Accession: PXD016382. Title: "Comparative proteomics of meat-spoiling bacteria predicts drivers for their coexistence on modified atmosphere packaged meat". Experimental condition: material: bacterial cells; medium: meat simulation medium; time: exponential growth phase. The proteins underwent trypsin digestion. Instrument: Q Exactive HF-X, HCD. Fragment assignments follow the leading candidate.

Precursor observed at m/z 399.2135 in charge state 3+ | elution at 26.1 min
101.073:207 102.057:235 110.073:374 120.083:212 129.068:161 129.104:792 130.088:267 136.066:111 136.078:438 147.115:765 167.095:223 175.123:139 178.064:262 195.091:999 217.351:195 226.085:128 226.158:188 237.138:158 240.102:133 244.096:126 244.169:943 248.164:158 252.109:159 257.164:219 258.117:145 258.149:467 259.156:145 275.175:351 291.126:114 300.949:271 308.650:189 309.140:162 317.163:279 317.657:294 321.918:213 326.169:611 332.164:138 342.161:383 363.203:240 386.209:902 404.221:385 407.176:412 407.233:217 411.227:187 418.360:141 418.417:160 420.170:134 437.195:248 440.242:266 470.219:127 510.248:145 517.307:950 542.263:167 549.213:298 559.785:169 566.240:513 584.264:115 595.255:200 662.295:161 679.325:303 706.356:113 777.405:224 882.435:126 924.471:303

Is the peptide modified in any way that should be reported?
No reportable modification.

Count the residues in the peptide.
Peptide length = 10 residues.

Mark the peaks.
517.307 -> y4, 386.209 -> y3-H2O, 129.104 -> y1-H2O, 147.115 -> y1, 566.240 -> b5, 258.149 -> y2-NH3, 404.221 -> y3, 110.073 -> immonium H, 275.175 -> y2, 679.325 -> b6, 549.213 -> b5-NH3, 130.088 -> y1-NH3, 437.195 -> b4, 102.057 -> immonium E, 257.164 -> y2-H2O, 101.073 -> immonium Q, 662.295 -> b6-NH3, 259.156 -> y4++, 420.170 -> b4-NH3, 291.126 -> b3-H2O

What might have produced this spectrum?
{"GNHQELIEQK": 0.95}

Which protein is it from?
ABC transporter ATP-binding protein (BTBSAS_160006, A0A1D2L2S1, Brochothrix thermosphacta), residues 578 to 587.

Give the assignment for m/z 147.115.
The annotation at m/z 147.115 is y1, which stands for the last residue (K), charge 1+.

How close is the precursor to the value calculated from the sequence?
+16.2 ppm, based on a calculated m/z of 399.2070.